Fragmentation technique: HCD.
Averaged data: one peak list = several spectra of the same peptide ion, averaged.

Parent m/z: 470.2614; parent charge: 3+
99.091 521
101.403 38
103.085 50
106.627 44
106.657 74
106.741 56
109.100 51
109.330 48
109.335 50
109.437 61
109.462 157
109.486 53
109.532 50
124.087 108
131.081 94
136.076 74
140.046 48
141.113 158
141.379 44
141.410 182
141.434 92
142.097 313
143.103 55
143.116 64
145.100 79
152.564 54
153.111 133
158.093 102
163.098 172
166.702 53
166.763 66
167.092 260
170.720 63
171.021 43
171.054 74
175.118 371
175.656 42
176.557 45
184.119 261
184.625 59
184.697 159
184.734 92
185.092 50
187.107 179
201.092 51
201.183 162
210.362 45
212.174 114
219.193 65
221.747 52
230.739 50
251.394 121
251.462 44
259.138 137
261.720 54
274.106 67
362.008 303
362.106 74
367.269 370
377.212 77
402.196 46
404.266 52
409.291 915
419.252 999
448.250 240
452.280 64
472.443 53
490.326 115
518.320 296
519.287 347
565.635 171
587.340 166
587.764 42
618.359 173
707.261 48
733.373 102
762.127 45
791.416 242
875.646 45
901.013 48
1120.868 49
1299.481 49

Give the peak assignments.
175.118 → y1 +R
377.212 → y3 +TT
448.250 → y4 +A
519.287 → y5 +A
618.359 → y6 +V
733.373 → y7 +D
419.252 → b1 +[iTRAQ8plex]-N
518.320 → b2 +V
791.416 → b5 +SAD
158.093 → y1-NH3
259.138 → y2-NH3
587.340 → b3-H2O
490.326 → a2
274.106 → int. SAD

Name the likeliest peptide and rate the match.
[iTRAQ8plex]-NVSADVAATTR [confident, 99%]

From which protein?
Triosephosphate isomerase, cytosolic (CTIMC, P48491), residues 196 to 206.

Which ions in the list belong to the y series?
y1, y3, y4, y5, y6 and y7.

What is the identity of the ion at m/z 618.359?
That's y6 at m/z 618.359, in other words the last 6 residues (VAATTR), charge 1+.

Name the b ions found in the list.
b1, b2 and b5.